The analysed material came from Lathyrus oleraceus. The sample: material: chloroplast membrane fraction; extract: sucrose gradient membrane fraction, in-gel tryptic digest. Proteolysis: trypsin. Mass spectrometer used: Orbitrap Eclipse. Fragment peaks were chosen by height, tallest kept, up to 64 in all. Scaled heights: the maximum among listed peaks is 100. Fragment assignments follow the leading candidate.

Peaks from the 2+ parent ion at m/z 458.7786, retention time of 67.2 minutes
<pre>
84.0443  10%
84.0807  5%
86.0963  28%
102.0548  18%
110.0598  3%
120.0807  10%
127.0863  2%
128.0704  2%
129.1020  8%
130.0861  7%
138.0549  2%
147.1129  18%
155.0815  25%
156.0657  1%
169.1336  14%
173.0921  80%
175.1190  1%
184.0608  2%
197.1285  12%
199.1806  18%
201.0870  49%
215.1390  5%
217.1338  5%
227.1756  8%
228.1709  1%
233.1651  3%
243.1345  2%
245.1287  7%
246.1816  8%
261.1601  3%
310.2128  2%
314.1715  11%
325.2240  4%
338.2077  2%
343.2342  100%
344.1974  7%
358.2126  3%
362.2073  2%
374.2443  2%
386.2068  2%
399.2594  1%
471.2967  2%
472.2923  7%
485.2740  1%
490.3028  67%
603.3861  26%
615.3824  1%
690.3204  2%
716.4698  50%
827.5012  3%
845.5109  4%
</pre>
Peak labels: 147.1129 is y1, 246.1816 is y2, 343.2342 is y3, 490.3028 is y4, 603.3861 is y5, 716.4698 is y6, 845.5109 is y7, 201.0870 is b2, 314.1715 is b3, 129.1020 is y1-H2O, 130.0861 is y1-NH3, 228.1709 is y2-H2O, 325.2240 is y3-H2O, 472.2923 is y4-H2O, 827.5012 is y7-H2O, 173.0921 is a2, 169.1336 is int(PV-CO), 197.1285 is int(PV), 199.1806 is int(LI-CO), 215.1390 is int(EL-CO), 217.1338 is int(FP-CO), 227.1756 is int(LI), 233.1651 is int(IF-CO), 243.1345 is int(EL), 245.1287 is int(FP), 261.1601 is int(IF), 344.1974 is int(FPV), 358.2126 is int(IFP), 374.2443 is int(LIF), 471.2967 is int(LIFP), 84.0443 is immonium E-H2O, 84.0807 is immonium K-NH3, 86.0963 is immonium L/I, 102.0548 is immonium E, 120.0807 is immonium F
Match: AELIFPVK
Conf.: 99%
Modifications: none; Elemental formula: C45H73N9O11; Precursor error: -0.3 ppm; Matched intensity: 92%; Cleavages seen: 7 of 7; Protein: Epimerase protein SDR39U1 chloroplastic (KIW84_074170, A0A9D4ZWI0); Location: 84-91; Taxon: Pisum sativum